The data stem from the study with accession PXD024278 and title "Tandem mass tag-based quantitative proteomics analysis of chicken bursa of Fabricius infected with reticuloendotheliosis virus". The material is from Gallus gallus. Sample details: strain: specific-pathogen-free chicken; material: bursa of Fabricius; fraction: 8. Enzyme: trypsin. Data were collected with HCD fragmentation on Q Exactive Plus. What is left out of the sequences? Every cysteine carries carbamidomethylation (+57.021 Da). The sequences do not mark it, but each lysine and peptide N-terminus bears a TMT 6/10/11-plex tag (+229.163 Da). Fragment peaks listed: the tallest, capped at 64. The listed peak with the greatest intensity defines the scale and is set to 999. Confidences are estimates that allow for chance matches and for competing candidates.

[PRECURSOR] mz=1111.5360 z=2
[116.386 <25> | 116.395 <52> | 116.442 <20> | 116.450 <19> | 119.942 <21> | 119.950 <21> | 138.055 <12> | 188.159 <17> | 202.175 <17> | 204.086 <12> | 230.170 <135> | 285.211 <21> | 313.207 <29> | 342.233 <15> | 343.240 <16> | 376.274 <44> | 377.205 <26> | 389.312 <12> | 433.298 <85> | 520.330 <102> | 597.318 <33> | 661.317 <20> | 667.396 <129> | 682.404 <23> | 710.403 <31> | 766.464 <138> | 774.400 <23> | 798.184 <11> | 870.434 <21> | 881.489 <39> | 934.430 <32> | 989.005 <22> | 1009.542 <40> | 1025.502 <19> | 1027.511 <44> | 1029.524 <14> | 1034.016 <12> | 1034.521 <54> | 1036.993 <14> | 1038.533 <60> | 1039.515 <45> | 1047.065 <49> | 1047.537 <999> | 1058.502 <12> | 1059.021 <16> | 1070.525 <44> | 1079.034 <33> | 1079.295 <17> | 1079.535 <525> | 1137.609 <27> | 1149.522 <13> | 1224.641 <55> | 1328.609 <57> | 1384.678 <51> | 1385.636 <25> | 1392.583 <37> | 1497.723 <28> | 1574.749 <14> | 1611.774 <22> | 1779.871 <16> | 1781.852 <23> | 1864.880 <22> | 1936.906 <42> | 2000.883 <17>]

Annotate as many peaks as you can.
y(1) +K 376.274, y(2) +G 433.298, y(3) +S 520.330, y(4) +F 667.396, y(5) +V 766.464, y(6) +D 881.489, y(7) +Q 1009.542, y(8) +Q 1137.609, y(9) +S 1224.641, y(10) +C 1384.678, b(1) +M[Oxidation] 377.205, b(4)-CH4SO 661.317, b(5)-CH4SO 774.400, b(6)-CH4SO 934.430, b(8)-CH4SO 1149.522, prec-CH4SO²⁺ 1079.535, cleaved tag 230.170

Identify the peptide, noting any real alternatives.
- M[Oxidation]M[Oxidation]SNLCSQQDVFSGK	very high

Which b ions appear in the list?
b1.

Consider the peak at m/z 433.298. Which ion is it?
It is y(2) at m/z 433.298: the last 2 residues (GK), charge 1+.

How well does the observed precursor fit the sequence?
The m/z should be 1111.5364 in theory, so the error is -0.4 ppm.